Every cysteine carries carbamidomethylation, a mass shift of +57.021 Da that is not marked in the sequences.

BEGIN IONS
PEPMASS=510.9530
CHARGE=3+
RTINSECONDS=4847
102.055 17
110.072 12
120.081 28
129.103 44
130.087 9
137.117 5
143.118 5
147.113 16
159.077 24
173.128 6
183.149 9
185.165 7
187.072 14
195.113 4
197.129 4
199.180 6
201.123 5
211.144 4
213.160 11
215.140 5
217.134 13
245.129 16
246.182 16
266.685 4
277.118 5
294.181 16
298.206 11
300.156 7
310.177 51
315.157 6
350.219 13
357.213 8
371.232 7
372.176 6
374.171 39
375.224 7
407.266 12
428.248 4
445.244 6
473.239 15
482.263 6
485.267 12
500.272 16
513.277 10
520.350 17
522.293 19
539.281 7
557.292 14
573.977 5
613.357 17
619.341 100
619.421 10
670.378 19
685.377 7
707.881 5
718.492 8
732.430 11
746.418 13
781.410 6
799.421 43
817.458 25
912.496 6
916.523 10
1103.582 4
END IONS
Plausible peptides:
- DALKELELPFEVK	99%
Calculated mass: 1529.8341 Da | Matched intensity: 68% | Bond coverage: 11 of 12 | From protein: Intermembrane lipid transfer protein VPS13D (VPS13D, Q5THJ4) | Residues: 45-57 | Organism: Homo sapiens | Precursor neutral mass: 1529.837 Da
Ion assignments:
mz,ion
147.113,y1
246.182,y2
375.224,y3
522.293,y4
619.341,y5
310.177,y5^2
732.430,y6
187.072,b2
300.156,b3
428.248,b4
557.292,b5
670.378,b6
799.421,b7
912.496,b8
129.103,y1-18
130.087,y1-17
357.213,y3-18
539.281,b5-18
781.410,b7-18
159.077,a2
183.149,int LP-28
211.144,int LP
217.134,int PF-28
245.129,int PF
277.118,int FE
371.232,int LKE
372.176,int ELE
374.171,int PFE
473.239,int PFEV
500.272,int KELE
102.055,immonium E
120.081,immonium F

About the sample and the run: Source organism: Homo sapiens. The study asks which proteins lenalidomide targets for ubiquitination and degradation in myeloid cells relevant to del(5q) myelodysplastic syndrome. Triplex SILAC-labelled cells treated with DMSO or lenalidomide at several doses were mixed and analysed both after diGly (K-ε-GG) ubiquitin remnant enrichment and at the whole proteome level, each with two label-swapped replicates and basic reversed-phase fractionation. The sample: extract: whole proteome; method: triplex SILAC (light/medium/heavy), basic reversed-phase fractionation, Q Exactive; silac mix: light DMSO, medium lenalidomide 1 uM, heavy lenalidomide 10 uM; fraction: 08. Digestion was done with trypsin. The method of fragmentation was HCD.